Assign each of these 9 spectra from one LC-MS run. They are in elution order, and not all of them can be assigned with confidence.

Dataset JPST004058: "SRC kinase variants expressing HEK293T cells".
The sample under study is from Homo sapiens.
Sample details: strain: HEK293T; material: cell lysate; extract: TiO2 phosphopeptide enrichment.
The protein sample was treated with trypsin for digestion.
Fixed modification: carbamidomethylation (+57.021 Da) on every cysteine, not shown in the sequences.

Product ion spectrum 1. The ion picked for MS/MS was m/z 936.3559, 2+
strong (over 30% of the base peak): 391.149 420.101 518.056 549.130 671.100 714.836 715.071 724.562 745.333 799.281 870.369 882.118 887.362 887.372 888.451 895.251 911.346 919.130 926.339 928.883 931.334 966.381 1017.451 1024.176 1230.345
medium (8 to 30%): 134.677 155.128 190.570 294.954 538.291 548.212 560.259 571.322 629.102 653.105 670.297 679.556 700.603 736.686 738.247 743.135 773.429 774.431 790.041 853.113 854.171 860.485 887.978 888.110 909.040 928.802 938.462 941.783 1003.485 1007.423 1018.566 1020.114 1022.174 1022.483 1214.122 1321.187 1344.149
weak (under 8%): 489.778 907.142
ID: none found

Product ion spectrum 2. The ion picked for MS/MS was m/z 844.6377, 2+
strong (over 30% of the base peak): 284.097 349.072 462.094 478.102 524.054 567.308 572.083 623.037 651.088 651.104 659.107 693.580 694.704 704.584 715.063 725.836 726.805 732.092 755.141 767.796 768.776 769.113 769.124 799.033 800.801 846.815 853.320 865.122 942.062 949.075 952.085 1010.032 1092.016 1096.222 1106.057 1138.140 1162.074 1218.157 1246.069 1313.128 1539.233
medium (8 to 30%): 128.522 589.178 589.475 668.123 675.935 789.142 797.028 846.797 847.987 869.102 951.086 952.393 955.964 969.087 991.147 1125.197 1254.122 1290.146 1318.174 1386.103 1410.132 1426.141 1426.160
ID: unidentified

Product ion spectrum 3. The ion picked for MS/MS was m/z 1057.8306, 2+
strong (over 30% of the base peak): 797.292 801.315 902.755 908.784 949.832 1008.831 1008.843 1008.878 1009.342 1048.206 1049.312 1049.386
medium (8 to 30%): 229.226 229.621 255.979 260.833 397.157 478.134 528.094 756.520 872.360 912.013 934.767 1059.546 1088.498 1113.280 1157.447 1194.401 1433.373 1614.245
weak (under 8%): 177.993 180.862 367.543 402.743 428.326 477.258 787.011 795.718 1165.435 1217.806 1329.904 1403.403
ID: no reliable match

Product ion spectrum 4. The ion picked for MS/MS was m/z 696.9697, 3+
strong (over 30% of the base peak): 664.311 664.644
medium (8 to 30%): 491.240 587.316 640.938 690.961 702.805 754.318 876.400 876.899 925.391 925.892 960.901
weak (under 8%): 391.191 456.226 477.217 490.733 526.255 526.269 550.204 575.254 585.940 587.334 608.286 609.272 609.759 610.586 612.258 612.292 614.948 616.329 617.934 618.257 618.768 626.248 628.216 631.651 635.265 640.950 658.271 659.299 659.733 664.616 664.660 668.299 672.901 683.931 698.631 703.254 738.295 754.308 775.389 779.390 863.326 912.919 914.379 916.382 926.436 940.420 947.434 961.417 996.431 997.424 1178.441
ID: not identified

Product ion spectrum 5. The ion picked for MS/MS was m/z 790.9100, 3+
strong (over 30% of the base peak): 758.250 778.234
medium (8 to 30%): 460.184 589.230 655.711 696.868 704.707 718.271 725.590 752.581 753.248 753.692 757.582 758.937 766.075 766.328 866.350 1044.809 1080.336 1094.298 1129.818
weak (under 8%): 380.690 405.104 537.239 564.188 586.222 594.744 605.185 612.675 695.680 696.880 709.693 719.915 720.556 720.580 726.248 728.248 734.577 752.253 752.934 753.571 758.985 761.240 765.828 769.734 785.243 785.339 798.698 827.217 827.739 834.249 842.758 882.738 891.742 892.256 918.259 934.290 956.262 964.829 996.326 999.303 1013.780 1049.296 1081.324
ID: no peptide assigned

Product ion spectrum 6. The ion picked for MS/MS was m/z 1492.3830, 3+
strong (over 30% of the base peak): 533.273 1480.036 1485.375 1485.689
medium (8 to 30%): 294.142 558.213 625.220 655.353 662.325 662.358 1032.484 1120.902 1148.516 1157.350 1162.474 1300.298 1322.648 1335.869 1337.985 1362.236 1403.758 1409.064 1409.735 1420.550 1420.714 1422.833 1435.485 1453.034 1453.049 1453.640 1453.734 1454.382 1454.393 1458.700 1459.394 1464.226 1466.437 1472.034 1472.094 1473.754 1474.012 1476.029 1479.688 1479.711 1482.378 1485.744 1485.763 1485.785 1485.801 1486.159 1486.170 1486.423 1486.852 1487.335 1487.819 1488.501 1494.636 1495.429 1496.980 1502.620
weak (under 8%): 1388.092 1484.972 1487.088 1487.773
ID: no peptide assigned

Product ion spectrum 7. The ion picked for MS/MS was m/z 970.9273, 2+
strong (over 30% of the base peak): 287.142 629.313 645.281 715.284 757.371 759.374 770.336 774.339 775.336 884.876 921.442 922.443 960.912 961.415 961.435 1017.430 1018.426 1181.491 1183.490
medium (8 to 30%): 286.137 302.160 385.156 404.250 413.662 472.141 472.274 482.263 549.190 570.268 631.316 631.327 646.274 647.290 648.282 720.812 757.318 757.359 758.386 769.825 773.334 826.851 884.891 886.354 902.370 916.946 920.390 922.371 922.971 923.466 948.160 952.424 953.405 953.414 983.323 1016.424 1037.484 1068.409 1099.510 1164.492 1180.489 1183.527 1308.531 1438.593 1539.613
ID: unidentified

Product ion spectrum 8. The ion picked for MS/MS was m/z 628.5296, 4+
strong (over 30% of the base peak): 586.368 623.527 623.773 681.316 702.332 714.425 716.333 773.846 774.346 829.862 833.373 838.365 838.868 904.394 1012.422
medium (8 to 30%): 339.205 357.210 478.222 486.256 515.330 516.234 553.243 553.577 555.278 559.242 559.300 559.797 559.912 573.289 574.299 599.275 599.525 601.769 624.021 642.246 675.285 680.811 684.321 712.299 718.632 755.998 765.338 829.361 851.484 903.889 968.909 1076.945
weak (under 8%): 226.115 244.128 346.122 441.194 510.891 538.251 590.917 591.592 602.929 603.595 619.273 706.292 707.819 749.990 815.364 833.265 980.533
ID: no peptide assigned

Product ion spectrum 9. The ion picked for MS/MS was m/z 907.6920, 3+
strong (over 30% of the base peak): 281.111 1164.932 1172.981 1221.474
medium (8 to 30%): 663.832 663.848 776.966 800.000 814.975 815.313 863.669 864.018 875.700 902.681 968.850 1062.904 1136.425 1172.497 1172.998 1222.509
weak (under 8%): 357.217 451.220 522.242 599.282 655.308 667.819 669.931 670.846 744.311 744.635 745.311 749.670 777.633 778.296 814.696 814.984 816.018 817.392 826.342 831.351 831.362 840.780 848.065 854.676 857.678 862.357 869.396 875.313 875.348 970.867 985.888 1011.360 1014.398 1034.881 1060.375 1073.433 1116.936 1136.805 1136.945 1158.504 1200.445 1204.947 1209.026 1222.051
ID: unknown